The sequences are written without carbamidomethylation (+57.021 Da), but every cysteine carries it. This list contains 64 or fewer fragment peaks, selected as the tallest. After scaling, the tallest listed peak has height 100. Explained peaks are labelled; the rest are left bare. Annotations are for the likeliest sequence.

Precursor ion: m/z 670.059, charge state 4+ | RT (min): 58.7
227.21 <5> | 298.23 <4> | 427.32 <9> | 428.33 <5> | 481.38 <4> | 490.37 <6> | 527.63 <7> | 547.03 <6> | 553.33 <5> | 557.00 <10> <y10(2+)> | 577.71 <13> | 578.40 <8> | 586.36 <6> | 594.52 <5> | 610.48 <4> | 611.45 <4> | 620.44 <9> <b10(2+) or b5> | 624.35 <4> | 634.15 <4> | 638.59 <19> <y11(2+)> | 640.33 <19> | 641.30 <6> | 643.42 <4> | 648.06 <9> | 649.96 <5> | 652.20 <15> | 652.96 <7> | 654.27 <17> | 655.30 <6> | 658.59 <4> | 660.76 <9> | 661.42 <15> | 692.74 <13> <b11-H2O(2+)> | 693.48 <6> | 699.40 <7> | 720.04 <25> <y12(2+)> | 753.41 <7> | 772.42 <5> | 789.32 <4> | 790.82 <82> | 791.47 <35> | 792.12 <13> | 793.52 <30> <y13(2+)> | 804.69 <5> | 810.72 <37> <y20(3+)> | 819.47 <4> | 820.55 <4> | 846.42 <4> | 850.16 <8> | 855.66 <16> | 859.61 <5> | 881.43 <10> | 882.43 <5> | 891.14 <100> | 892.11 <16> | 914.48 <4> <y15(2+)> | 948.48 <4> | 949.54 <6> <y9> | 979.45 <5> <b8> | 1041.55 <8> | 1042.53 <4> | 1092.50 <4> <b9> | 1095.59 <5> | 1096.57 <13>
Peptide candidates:
1. TM(ox)NTRTEEIFYYYDTNTGKEGK (confidence 99%)
Modified residues: oxidation on M2; Explained intensity: 22%; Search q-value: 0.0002; Protein's organism: Homo sapiens; Observed mass: 2676.207 Da

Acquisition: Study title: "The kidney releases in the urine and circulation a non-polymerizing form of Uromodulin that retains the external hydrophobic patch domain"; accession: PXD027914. The sample was obtained from Homo sapiens. Sample conditions: method: Orbitrap Fusion Lumos, trypsin digest, CID. Digested with trypsin. Acquired with CID fragmentation. Fragments were measured at unit resolution, so match them within 0.5 m/z.